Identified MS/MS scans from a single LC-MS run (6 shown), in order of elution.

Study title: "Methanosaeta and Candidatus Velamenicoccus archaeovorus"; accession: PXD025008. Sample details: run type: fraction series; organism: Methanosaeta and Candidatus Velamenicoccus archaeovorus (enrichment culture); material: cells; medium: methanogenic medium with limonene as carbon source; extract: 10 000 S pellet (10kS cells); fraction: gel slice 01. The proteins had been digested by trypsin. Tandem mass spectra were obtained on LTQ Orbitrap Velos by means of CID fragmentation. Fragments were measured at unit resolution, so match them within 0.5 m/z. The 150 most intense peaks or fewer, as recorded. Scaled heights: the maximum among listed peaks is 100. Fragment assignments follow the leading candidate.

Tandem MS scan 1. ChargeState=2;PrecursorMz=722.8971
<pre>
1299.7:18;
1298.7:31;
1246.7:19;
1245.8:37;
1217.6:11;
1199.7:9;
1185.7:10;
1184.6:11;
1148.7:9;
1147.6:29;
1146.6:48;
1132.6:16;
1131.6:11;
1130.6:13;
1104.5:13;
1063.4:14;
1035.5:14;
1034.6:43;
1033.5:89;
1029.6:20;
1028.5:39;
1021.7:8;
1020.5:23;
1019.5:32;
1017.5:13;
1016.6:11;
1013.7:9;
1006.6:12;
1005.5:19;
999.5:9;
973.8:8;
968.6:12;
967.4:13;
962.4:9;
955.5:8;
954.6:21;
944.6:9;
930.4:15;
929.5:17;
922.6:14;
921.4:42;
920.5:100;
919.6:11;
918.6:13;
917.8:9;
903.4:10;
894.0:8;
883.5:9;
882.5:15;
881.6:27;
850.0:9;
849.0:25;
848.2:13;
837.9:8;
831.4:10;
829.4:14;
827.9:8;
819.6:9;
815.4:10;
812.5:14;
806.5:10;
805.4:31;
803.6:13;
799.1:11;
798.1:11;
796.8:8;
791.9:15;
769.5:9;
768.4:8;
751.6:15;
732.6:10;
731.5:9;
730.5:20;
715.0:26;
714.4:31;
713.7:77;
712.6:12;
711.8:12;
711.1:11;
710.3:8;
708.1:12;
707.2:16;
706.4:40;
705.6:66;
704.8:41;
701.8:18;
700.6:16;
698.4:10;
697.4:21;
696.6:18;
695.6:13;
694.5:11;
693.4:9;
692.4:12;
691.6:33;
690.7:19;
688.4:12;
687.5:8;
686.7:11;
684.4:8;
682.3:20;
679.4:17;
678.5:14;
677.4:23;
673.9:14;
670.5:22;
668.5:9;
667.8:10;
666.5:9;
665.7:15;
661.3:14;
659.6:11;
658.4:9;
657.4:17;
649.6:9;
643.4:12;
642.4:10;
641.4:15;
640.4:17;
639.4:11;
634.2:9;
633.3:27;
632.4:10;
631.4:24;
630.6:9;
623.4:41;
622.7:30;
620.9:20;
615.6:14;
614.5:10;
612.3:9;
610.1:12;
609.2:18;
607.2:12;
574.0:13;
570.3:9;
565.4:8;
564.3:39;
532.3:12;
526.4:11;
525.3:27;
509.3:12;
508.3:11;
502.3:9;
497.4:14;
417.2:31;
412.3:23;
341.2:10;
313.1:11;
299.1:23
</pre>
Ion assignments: 502.3 [y5+] | 633.3 [y6+ +M] | 1019.5 [y10+] | 1132.6 [y11+ +L] | 1245.8 [y12+ +L] | 623.4 [y12++] | 313.1 [b3+ +AQL] | 812.5 [b8+] | 1298.7 [b13+] | 509.3 [b5-H2O+] | 713.7 [parent-H2O++] | 634.2 [y6+ M+1] | 1020.5 [y10+ M+1] | 1246.7 [y12+ M+1] | 1299.7 [b13+ M+1]
Best match: AQLLTDAVMVQGAK
Confidence in the match: 0.90
Monoisotopic mass: 1443.7755 Da; Error: +2.8 ppm; Backbone bonds with an ion: 6 of 13; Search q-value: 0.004; Neutral mass: 1443.780 Da

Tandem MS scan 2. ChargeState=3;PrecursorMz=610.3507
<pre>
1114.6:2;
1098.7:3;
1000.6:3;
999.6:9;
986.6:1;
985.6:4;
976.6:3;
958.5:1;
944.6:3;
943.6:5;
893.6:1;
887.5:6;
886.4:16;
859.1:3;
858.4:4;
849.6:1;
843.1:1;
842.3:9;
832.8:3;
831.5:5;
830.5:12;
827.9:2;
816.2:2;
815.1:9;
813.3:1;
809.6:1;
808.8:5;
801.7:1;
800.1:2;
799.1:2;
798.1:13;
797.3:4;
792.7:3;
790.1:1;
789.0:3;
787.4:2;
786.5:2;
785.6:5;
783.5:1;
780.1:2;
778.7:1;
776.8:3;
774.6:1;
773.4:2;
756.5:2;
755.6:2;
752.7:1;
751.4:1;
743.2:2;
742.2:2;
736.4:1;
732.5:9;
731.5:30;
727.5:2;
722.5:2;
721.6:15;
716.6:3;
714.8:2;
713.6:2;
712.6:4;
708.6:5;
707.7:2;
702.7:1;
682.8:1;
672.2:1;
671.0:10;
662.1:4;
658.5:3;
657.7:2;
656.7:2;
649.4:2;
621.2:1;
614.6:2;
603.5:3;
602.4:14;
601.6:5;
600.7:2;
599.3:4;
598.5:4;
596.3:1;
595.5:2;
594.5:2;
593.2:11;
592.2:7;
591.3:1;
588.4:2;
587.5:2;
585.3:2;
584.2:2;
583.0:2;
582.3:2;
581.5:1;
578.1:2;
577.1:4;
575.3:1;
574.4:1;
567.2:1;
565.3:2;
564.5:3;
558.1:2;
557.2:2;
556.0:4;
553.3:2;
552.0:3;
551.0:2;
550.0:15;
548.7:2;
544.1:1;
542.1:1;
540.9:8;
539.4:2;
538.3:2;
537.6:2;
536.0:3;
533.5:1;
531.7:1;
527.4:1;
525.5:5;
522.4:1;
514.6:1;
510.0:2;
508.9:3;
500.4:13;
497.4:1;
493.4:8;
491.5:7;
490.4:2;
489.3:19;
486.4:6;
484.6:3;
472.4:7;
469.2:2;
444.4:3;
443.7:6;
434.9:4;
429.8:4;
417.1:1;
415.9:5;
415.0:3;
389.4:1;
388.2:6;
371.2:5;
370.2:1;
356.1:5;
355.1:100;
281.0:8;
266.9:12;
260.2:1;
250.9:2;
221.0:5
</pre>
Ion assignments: 388.2 [y3+ +QLK] | 489.3 [y4+ +T] | 602.4 [y5+ +I] | 731.5 [y6+ +E] | 830.5 [y7+ +V] | 943.6 [y8+ +L] | 815.1 [y14++] | 557.2 [b5+] | 787.4 [b7+ +ET] | 886.4 [b8+ +V] | 999.6 [b9+ +L] | 500.4 [b9++] | 1098.7 [b10+ +V] | 550.0 [b10++] | 671.0 [b12++ +EI] | 721.6 [b13++ +T] | 842.3 [b15++ +QL] | 371.2 [y3-NH3+] | 389.4 [y3+ M+1] | 490.4 [y4+ M+1] | 603.5 [y5+ M+1] | 732.5 [y6+ M+1] | 831.5 [y7+ M+1] | 887.5 [b8+ M+1] | 944.6 [y8+ M+1] | 1000.6 [b9+ M+1]
Best match: ISAERETVLVEITQLK
Confidence in the match: 0.99
Monoisotopic mass: 1828.0306 Da; Error: -0.2 ppm; Backbone bonds with an ion: 10 of 15; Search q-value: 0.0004; Neutral mass: 1828.030 Da

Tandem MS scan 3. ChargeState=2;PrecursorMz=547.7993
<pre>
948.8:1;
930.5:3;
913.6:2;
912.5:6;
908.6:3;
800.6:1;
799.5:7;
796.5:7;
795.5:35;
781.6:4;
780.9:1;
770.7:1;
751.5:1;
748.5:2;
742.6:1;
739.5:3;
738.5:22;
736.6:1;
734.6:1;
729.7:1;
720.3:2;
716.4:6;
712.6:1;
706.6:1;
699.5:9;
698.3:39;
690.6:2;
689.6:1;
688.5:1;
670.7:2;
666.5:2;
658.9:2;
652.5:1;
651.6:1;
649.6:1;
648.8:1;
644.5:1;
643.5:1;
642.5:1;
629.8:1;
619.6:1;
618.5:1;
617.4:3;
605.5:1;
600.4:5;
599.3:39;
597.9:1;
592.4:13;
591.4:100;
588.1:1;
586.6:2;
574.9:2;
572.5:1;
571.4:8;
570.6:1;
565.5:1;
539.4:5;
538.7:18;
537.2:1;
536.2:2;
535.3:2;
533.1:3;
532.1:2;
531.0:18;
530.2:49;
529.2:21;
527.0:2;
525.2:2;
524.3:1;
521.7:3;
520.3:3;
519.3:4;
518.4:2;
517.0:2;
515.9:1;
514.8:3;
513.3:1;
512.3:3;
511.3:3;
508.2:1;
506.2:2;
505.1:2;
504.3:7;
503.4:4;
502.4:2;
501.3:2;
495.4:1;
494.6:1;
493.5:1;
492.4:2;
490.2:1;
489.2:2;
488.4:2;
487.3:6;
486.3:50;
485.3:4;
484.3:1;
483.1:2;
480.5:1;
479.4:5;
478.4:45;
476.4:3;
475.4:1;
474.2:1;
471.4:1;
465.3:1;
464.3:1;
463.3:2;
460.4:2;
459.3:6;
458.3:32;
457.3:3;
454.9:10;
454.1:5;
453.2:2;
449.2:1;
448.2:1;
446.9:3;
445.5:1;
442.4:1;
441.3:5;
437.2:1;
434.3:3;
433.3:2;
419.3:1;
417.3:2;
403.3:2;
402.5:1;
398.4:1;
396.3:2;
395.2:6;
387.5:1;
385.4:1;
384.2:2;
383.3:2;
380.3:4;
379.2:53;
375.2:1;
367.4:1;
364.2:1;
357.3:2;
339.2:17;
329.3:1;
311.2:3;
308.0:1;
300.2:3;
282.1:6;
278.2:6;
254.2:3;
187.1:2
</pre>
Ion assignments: 278.2 [y2+ +MK] | 379.2 [y3+ +T] | 478.4 [y4+ +V] | 591.4 [y5+ +I] | 738.5 [y6+ +F] | 795.5 [y7+ +G] | 908.6 [y8+ +L] | 454.9 [y8++] | 300.2 [b3+ +EGL] | 504.3 [b5+ +GF] | 617.4 [b6+ +I] | 716.4 [b7+ +V] | 282.1 [b3-H2O+] | 339.2 [b4-H2O+] | 486.3 [b5-H2O+] | 599.3 [b6-H2O+] | 799.5 [b8-H2O+] | 930.5 [b9-H2O+] | 538.7 [parent-H2O++] | 380.3 [y3+ M+1] | 479.4 [y4+ M+1] | 487.3 [b5-H2O+ M+1] | 592.4 [y5+ M+1] | 600.4 [b6-H2O+ M+1] | 618.5 [b6+ M+1] | 739.5 [y6+ M+1] | 796.5 [y7+ M+1] | 800.6 [b8-H2O+ M+1]
Best match: EGLGFIVTMK
Confidence in the match: 0.99
Monoisotopic mass: 1093.5842 Da; Error: -0.1 ppm; Backbone bonds with an ion: 7 of 9; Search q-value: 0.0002; Neutral mass: 1093.584 Da

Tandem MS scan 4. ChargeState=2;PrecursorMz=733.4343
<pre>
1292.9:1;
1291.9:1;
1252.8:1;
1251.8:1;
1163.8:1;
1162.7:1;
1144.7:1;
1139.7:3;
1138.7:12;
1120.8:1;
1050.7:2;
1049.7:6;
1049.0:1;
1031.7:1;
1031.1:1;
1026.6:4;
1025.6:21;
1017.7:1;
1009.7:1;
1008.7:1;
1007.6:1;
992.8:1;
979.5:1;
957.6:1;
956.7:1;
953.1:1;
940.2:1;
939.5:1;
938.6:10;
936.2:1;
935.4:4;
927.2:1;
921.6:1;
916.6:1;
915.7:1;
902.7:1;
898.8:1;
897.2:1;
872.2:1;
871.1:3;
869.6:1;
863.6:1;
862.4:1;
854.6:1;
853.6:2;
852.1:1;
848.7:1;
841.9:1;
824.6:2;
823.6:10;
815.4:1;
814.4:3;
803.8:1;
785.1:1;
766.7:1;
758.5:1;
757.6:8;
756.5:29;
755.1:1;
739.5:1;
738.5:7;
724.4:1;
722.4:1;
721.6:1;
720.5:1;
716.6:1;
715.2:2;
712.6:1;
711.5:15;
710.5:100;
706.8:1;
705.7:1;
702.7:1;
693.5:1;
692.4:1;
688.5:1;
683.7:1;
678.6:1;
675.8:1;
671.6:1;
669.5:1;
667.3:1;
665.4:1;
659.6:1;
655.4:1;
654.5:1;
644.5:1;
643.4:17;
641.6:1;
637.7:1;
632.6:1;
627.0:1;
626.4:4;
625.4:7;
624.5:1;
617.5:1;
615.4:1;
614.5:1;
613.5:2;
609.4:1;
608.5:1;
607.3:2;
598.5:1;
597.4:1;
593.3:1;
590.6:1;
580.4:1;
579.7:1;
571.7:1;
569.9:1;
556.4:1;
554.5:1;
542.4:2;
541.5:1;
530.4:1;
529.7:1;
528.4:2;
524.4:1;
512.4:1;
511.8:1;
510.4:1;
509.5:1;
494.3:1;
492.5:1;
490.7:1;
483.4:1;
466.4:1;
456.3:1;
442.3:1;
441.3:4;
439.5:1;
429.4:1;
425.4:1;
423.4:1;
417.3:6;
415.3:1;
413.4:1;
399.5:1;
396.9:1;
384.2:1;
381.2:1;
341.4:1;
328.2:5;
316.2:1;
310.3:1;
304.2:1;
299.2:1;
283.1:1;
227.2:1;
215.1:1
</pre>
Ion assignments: 417.3 [y3+ +LER] | 613.5 [y5+ +PV] | 710.5 [y6+ +P] | 823.6 [y7+ +I] | 938.6 [y8+ +D] | 1025.6 [y9+ +S] | 1138.7 [y10+ +I] | 328.2 [b3+ +TLI] | 441.3 [b4+ +I] | 643.4 [b6+ +SD] | 756.5 [b7+ +I] | 1049.7 [b10+ +PPV] | 625.4 [b6-H2O+] | 738.5 [b7-H2O+] | 442.3 [b4+ M+1] | 614.5 [y5+ M+1] | 644.5 [b6+ M+1] | 711.5 [y6+ M+1] | 739.5 [b7-H2O+ M+1] | 757.6 [b7+ M+1] | 824.6 [y7+ M+1] | 939.5 [y8+ M+1] | 1026.6 [y9+ M+1] | 1050.7 [b10+ M+1] | 1139.7 [y10+ M+1]
Best match: TLIISDIPPVLER
Confidence in the match: 0.99
Monoisotopic mass: 1464.8552 Da; Error: -0.8 ppm; Backbone bonds with an ion: 7 of 12; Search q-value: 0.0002; Neutral mass: 1464.854 Da

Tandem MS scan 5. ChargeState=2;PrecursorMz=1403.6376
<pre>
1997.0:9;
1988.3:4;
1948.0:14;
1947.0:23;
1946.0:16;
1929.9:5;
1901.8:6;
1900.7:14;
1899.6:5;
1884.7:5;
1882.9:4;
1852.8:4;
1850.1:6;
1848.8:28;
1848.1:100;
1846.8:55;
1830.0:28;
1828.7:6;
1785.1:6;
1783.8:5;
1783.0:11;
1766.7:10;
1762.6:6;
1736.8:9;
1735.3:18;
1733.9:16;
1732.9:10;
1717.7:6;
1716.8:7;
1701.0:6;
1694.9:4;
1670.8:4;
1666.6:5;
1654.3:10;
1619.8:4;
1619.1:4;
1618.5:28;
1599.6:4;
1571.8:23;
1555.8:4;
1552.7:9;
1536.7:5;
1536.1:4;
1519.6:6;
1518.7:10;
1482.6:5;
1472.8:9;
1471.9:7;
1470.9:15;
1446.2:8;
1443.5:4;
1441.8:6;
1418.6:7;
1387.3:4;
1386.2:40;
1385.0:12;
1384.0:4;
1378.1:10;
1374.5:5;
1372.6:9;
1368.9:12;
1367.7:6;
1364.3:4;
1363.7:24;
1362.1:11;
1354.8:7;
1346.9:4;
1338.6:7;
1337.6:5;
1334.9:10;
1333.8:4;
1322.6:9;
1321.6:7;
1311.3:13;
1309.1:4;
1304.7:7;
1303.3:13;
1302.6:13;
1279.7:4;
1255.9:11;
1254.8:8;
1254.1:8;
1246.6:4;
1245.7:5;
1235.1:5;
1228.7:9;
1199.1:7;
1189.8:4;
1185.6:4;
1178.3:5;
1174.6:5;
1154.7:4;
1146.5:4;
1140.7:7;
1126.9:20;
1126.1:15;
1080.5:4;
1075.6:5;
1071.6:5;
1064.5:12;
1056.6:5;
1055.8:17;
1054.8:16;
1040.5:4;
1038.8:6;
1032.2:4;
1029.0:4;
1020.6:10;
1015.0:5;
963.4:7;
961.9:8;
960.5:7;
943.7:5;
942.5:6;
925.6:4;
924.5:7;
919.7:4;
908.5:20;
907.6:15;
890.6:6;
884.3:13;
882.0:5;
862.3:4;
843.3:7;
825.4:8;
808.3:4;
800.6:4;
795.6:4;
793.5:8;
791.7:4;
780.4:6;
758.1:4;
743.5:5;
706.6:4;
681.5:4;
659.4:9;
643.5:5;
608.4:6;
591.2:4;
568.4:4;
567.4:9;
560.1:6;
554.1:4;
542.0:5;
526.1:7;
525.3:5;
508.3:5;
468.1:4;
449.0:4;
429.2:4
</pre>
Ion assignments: 567.4 [y5+] | 793.5 [y7+ +II] | 907.6 [y8+ +N] | 1054.8 [y9+ +F] | 1254.8 [y11+ +EA] | 1470.9 [y13+ +SE] | 1732.9 [y15+ +DM[Oxidation]] | 1846.8 [y16+ +N] | 1946.0 [y17+ +V] | 429.2 [b4+] | 659.4 [b6+ +DD] | 960.5 [b9+ +TTV] | 1552.7 [b14+] | 890.6 [y8-NH3+] | 1830.0 [y16-NH3+] | 743.5 [b7-NH3+] | 942.5 [b9-H2O+] | 1882.9 [b17-NH3+] | 568.4 [y5+ M+1] | 1471.9 [y13+ M+1] | 1947.0 [y17+ M+1]
Best match: VSNQDDTTVNDM[Oxidation]SEEAFNIIYASVK
Confidence in the match: 0.90
Monoisotopic mass: 2805.2651 Da; Error: -1.6 ppm; Backbone bonds with an ion: 11 of 24; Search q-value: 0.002; Neutral mass: 2805.261 Da

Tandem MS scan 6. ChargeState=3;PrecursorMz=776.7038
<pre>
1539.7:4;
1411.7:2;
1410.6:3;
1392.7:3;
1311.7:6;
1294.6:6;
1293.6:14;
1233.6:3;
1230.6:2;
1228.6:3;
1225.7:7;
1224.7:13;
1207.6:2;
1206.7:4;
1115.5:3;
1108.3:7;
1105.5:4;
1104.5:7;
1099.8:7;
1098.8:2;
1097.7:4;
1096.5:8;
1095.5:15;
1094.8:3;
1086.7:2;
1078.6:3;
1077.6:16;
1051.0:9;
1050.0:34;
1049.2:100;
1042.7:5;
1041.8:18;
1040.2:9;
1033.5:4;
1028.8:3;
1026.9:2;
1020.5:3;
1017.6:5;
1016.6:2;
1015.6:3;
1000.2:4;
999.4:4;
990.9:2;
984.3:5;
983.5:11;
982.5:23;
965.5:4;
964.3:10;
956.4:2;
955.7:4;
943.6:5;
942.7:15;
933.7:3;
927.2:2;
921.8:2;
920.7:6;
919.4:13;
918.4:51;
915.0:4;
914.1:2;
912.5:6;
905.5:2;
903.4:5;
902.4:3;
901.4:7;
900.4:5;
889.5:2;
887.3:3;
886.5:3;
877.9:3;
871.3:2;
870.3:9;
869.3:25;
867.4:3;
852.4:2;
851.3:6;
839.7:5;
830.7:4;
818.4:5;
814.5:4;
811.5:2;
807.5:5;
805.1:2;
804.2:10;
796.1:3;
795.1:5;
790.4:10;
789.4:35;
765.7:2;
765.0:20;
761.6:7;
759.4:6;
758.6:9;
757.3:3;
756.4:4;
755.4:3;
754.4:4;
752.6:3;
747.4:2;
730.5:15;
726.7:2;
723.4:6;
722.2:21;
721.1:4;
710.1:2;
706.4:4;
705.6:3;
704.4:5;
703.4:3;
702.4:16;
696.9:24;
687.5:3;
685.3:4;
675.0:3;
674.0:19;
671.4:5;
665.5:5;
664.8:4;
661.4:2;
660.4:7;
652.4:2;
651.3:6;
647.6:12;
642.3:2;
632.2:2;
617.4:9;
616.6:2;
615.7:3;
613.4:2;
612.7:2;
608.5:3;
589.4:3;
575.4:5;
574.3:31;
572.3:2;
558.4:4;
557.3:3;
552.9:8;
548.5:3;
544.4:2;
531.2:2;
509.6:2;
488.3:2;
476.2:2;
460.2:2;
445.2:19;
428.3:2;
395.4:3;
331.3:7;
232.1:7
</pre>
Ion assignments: 232.1 [y2+ +GR] | 331.3 [y3+ +V] | 445.2 [y4+ +N] | 574.3 [y5+ +E] | 702.4 [y6+ +Q] | 789.4 [y7+ +S] | 918.4 [y8+ +E] | 1017.6 [y9+ +V] | 1104.5 [y10+ +S] | 1233.6 [y11+ +E] | 617.4 [y11++] | 674.0 [y12++ +L] | 730.5 [y13++ +L] | 804.2 [y14++ +F] | 488.3 [b5+] | 651.3 [b6+ +Y] | 722.2 [b7+ +A] | 869.3 [b8+ +F] | 982.5 [b9+ +L] | 1095.5 [b10+ +L] | 1224.7 [b11+ +E] | 1410.6 [b13+ +SV] | 1539.7 [b14+ +E] | 942.7 [b17++ +SQE] | 1049.2 [b19++ +NV] | 1077.6 [b20++ +G] | 900.4 [y8-H2O+] | 851.3 [b8-H2O+] | 1293.6 [b12-H2O+] | 647.6 [b12-H2O++] | 696.9 [b13-H2O++] | 1040.2 [b19-H2O++] | 964.3 [y17++ or b9-H2O+] | 575.4 [y5+ M+1] | 652.4 [b6+ M+1] | 703.4 [y6+ M+1] | 723.4 [b7+ M+1] | 790.4 [y7+ M+1] | 852.4 [b8-H2O+ M+1] | 870.3 [b8+ M+1] | 919.4 [y8+ M+1] | 983.5 [b9+ M+1] | 1096.5 [b10+ M+1] | 1105.5 [y10+ M+1] | 1225.7 [b11+ M+1] | 1294.6 [b12-H2O+ M+1] | 1411.7 [b13+ M+1]
Best match: IDDGSYAFLLESVESQENVGR
Confidence in the match: 0.99
Monoisotopic mass: 2327.0917 Da; Error: -0.9 ppm; Backbone bonds with an ion: 16 of 20; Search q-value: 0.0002; Neutral mass: 2327.090 Da